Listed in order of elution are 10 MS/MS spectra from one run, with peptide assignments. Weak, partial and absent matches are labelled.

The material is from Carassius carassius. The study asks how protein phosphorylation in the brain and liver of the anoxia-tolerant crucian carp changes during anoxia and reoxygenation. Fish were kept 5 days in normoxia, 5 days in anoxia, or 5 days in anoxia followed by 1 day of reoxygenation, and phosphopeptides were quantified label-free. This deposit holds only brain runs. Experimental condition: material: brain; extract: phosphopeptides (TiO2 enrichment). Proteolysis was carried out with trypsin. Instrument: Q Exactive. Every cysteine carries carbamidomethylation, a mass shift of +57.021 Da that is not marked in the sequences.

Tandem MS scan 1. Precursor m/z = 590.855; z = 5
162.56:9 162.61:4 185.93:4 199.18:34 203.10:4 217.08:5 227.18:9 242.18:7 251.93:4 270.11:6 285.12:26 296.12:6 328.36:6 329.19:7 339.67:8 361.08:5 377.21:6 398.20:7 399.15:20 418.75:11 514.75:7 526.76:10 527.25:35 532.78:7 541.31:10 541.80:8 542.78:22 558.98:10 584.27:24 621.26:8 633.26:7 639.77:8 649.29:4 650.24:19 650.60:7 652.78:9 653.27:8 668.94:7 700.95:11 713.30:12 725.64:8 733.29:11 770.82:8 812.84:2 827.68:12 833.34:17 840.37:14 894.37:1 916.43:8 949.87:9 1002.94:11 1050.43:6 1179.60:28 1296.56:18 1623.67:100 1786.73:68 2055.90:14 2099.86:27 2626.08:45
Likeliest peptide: LLKPGDEPS(+79.97)EYTDEEDMKDHQKHE
Probability: 70%
Alternatives: LLKPGDEPSEYT(+79.97)DEEDMKDHQKHE (20%)
Measured neutral mass: 2949.239 Da
Interpreted peaks, taking the likeliest candidate: 285.12 is y2+; 339.67 is y5++; 526.76 is y8++; 584.27 is y9++; 1296.56 is y10+; 713.30 is y11++; 770.82 is y12++; 733.29 is y17+++; 227.18 is b2+; 377.21 is b7++; 949.87 is b16++; 1623.67 is y13-H2O+; 812.84 is y13-NH3++; 1786.73 is y14-H2O+; 894.37 is y14-NH3++; 2099.86 is y17-H3PO4+; 1050.43 is y17-H3PO4++; 2626.08 is y22-H3PO4+; 199.18 is a2+; 217.08 is TD internal; 242.18 is LK internal; 270.11 is PGD internal; 398.20 is KPGD internal; 399.15 is PGDE internal

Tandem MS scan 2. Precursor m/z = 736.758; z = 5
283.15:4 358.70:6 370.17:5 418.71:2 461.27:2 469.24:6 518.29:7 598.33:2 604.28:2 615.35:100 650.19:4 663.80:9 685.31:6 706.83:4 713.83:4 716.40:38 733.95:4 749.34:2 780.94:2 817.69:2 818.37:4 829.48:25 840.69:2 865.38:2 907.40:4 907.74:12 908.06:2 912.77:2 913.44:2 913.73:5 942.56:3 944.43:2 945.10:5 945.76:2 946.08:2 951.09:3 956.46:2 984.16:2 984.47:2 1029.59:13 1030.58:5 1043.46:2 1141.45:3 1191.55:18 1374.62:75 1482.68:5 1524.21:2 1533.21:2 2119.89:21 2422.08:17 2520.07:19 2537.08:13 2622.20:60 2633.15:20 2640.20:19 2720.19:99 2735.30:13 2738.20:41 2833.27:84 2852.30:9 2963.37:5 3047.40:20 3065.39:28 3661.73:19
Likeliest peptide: RGSGVTVSSDDHQTS(+79.97)PGPHHPPHSLSLLTPGSQVK
Probability: 20%
Alternatives: RGS(+79.97)GVTVSSDDHQTSPGPHHPPHSLSLLTPGSQVK (20%); RGSGVTVS(+79.97)SDDHQTSPGPHHPPHSLSLLTPGSQVK (15%); RGSGVT(+79.97)VSSDDHQTSPGPHHPPHSLSLLTPGSQVK (15%)
Measured neutral mass: 3678.754 Da
Interpreted peaks, taking the likeliest candidate: 461.27 is y4+; 518.29 is y5+; 615.35 is y6+; 716.40 is y7+; 358.70 is y7++; 829.48 is y8+; 942.56 is y9+; 1029.59 is y10+; 780.94 is y15++; 663.80 is b13++; 2119.89 is b20+; 817.69 is b23+++; 2738.20 is b26+; 951.09 is b27+++; 1482.68 is b28++; 3065.39 is b29+; 1533.21 is b29++; 598.33 is y6-NH3+; 283.15 is b3-H2O+; 1043.46 is b11-H2O+; 2520.07 is b24-H2O+; 2633.15 is b25-H2O+; 2640.20 is b26-H3PO4+; 2720.19 is b26-H2O+; 2833.27 is b27-H2O+; 3047.40 is b29-H2O+; 1524.21 is b29-H2O++; 370.17 is PGSQ internal; 469.24 is PGSQV internal

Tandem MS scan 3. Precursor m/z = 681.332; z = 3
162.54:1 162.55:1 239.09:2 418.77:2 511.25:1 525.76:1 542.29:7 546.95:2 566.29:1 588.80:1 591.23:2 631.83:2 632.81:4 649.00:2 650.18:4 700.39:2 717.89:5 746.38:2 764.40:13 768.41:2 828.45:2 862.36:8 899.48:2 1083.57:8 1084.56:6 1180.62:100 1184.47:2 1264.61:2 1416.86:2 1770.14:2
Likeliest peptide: TPKDS(+79.97)PGVPPSAGAHQLFR
Probability: 60%
Alternatives: T(+79.97)PKDSPGVPPSAGAHQLFR (30%)
Measured neutral mass: 2040.974 Da
Interpreted peaks, taking the likeliest candidate: 700.39 is y5+; 828.45 is y7+; 899.48 is y8+; 1083.57 is y10+; 542.29 is y10++; 1180.62 is y11+; 862.36 is b8+; 511.25 is b5-H3PO4+; 764.40 is b8-H3PO4+

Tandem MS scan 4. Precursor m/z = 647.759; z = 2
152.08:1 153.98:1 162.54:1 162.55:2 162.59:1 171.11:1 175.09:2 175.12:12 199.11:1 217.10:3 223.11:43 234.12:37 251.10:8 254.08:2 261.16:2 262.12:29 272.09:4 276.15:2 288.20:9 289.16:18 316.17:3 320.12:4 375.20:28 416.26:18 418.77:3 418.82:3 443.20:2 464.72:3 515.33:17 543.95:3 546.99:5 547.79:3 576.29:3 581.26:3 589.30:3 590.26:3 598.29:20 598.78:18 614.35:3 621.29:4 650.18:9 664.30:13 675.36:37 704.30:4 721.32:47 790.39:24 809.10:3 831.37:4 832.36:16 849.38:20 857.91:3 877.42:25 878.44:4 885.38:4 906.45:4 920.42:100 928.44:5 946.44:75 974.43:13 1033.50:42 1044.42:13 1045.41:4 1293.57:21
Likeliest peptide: SYS(+79.97)SDCVQIR
Probability: 99%
Calculated monoisotopic mass: 1293.5061 Da
Measured neutral mass: 1293.503 Da
Residues the ladder does not order: S1-Y2
Interpreted peaks: 175.12 is y1+; 288.20 is y2+; 416.26 is y3+; 515.33 is y4+; 675.36 is y5+; 790.39 is y6+; 877.42 is y7+; 1044.42 is y8+; 251.10 is b2+; 946.44 is y8-H3PO4+; 320.12 is b3-H3PO4+; 223.11 is a2+
Another precursor seems to contribute: NFIAQGPYDNR, 2+, precursor 647.81. Ions: 262.12 is b2+; 289.16 is y2+; 375.20 is b3+; 664.30 is y5+; 721.32 is y6+; 849.38 is y7+; 920.42 is y8+; 1033.50 is y9+

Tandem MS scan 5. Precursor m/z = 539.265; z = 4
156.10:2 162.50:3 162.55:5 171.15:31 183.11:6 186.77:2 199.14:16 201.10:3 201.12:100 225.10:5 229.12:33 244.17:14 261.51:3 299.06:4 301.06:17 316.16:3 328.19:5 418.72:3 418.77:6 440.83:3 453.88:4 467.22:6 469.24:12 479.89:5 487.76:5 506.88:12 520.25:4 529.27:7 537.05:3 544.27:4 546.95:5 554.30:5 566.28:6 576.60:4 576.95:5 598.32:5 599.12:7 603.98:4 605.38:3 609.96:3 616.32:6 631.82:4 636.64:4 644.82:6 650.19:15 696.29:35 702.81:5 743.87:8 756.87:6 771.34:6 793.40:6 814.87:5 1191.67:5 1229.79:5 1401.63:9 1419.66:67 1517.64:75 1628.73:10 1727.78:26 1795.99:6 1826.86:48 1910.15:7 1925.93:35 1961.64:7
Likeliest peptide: DLVVVSHWEAGHKPSTS(+79.97)PK
Probability: 75%
Alternatives: DLVVVSHWEAGHKPS(+79.97)TSPK (10%); DLVVVSHWEAGHKPST(+79.97)SPK (5%)
Measured neutral mass: 2153.031 Da
Interpreted peaks, taking the likeliest candidate: 244.17 is y2+; 696.29 is y6+; 702.81 is y12++; 771.34 is y13++; 1628.73 is y14+; 814.87 is y14++; 1727.78 is y15+; 576.60 is y15+++; 1826.86 is y16+; 1925.93 is y17+; 229.12 is b2+; 328.19 is b3+; 598.32 is y6-H3PO4+; 201.12 is a2+; 171.15 is VV-CO internal; 199.14 is VV internal; 225.10 is SH internal

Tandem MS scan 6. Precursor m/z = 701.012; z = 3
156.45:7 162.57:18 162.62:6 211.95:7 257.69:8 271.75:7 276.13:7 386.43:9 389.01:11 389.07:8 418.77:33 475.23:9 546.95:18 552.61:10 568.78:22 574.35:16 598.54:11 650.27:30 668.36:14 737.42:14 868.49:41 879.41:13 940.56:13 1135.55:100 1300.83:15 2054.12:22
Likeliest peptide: KKSQS(+79.97)VDIPDEGYAGSLVK
Probability: 35%
Alternatives: KKS(+79.97)QSVDIPDEGYAGSLVK (25%)
Measured neutral mass: 2100.014 Da
Interpreted peaks, taking the likeliest candidate: 574.35 is y6+; 737.42 is y7+; 1135.55 is y11+; 879.41 is y16++; 868.49 is b8-H3PO4+; 475.23 is b8-NH3++; 668.36 is p-H3PO4+++

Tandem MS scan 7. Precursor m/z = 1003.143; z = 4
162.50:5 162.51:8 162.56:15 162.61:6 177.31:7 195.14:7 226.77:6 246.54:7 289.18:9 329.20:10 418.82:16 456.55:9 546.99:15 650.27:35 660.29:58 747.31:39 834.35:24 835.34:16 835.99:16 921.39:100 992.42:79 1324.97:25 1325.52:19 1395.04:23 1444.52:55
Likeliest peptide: none found
Measured neutral mass: 4008.543 Da

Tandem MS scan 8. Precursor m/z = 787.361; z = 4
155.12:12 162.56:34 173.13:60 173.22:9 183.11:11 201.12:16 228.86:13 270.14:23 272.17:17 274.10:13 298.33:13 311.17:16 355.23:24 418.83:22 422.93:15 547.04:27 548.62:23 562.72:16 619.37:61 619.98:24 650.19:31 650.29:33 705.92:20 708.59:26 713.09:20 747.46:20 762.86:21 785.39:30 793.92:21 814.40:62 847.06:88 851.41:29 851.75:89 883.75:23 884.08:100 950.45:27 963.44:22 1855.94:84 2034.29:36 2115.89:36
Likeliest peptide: SLS(+79.97)LQSGELES(+79.97)PGDKFSGGTFDKPIHPR
Probability: 50%
Alternatives: SLSLQS(+79.97)GELES(+79.97)PGDKFSGGTFDKPIHPR (20%); S(+79.97)LSLQSGELES(+79.97)PGDKFSGGTFDKPIHPR (10%); SLS(+79.97)LQS(+79.97)GELESPGDKFSGGTFDKPIHPR (5%)
Measured neutral mass: 3145.415 Da
Interpreted peaks, taking the likeliest candidate: 272.17 is y2+; 619.37 is y5+; 747.46 is y6+; 793.92 is y14++; 1855.94 is y17+; 201.12 is b2+; 183.11 is b2-H2O+; 270.14 is b3-H3PO4+; 173.13 is a2+; 762.86 is p-H3PO4++++; 274.10 is SGE internal

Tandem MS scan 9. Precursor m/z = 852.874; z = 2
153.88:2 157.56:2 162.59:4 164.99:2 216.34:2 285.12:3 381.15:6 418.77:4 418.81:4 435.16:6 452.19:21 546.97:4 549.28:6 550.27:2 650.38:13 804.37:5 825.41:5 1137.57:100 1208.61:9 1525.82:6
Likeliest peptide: S(+79.97)SGANAPSQYITAAMR
Probability: 50%
Alternatives: SS(+79.97)GANAPSQYITAAMR (40%)
Measured neutral mass: 1703.733 Da
Interpreted peaks, taking the likeliest candidate: 549.28 is y5+; 825.41 is y7+; 1137.57 is y10+; 1208.61 is y11+; 285.12 is b4-H3PO4+

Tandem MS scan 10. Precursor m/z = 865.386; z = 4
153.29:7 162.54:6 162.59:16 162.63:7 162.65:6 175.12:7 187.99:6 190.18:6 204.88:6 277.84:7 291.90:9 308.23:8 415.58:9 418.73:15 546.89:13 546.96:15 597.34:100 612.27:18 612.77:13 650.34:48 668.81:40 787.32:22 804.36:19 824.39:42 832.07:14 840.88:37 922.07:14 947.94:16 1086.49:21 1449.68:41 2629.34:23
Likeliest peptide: REEAEGDLGEHLIES(+79.97)PGSSSHLLGNS(+79.97)PPLDR
Probability: 40%
Alternatives: REEAEGDLGEHLIES(+79.97)PGSSS(+79.97)HLLGNSPPLDR (15%); REEAEGDLGEHLIES(+79.97)PGSS(+79.97)SHLLGNSPPLDR (15%); REEAEGDLGEHLIES(+79.97)PGS(+79.97)SSHLLGNSPPLDR (15%)
Measured neutral mass: 3457.515 Da
Interpreted peaks, taking the likeliest candidate: 175.12 is y1+; 597.34 is y5+; 787.32 is b7+; 1086.49 is b10+; 612.27 is b11++; 668.81 is b12++; 1449.68 is b13+; 804.36 is b22+++; 824.39 is b15-H3PO4++; 840.88 is p-H3PO4++++